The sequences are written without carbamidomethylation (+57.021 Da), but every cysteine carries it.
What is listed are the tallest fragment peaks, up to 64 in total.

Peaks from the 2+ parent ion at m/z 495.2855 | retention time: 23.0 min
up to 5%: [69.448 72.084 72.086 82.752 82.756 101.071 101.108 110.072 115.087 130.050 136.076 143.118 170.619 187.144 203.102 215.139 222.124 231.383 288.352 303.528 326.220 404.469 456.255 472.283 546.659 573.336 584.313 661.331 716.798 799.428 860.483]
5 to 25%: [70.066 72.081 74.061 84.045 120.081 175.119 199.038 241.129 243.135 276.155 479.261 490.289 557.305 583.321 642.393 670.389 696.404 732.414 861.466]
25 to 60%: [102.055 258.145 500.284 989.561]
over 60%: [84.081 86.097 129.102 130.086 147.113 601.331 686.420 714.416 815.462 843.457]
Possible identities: {"TRIETLEK": "50%", "TRLETLEK": "50%"}
Measured neutral mass: 988.556 Da
Assignments for the first candidate:
74.061	a1
84.045	imm E-H2O
84.081	imm K-NH3
86.097	imm L/I
101.108	imm K
102.055	imm E
129.102	y1-H2O
130.086	y1-NH3
147.113	y1
187.144	internal TL-CO
215.139	internal TL
241.129	b2-NH3
243.135	internal IE
258.145	y2-H2O
276.155	y2
490.289	y4
500.284	b4
573.336	a5
583.321	b5-H2O
601.331	b5
686.420	a6
696.404	b6-H2O
714.416	b6
732.414	y6
815.462	a7
843.457	b7
989.561	precursor

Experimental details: Species of origin: Schistosoma mansoni. Conditions of this sample: material: esophageal fragment; time: adult, 45 days after mouse infection. Digest: trypsin.